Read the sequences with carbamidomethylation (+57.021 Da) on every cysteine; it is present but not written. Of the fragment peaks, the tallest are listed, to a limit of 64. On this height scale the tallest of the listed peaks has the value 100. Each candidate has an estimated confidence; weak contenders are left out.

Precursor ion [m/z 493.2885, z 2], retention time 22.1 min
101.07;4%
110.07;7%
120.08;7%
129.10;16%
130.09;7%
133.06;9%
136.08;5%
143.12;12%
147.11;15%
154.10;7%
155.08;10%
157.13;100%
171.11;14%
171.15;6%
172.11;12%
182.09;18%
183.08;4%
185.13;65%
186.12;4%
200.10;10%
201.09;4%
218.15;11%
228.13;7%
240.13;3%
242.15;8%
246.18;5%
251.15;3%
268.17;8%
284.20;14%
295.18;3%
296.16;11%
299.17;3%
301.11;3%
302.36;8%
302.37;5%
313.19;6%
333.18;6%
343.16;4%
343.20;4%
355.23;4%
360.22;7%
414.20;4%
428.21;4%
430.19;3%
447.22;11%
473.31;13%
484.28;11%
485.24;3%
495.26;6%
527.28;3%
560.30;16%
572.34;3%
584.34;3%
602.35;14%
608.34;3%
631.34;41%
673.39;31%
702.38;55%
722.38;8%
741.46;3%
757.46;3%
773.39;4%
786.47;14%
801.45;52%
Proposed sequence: AIVAALNDAK
Match confidence: 99%
Close rivals: none found
Monoisotopic mass: 984.5604 Da; Intensity explained: 63%; Cleavages seen: 8 of 9; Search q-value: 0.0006; Neutral mass: 984.562 Da; Residues the ladder does not order: A1-I2
Fragment matches: 129.10 y1-H2O | 130.09 y1-NH3 | 143.12 VA-CO internal | 147.11 y1 | 157.13 a2 | 171.11 VA internal | 185.13 b2 | 218.15 y2 | 228.13 LN internal | 242.15 VAA internal | 284.20 b3 | 299.17 ALN internal | 301.11 NDA internal | 333.18 y3 | 343.16 LND internal | 355.23 b4 | 414.20 ALND internal | 430.19 y4-NH3 | 447.22 y4 | 484.28 p-H2O++ | 560.30 y5 | 631.34 y6 | 702.38 y7 | 801.45 y8

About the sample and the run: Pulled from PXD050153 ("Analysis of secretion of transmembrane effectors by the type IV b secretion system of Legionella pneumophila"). The sample was prepared from Legionella pneumophila. The protease here was trypsin. Peptides were fragmented with HCD and the spectra were recorded on Q Exactive.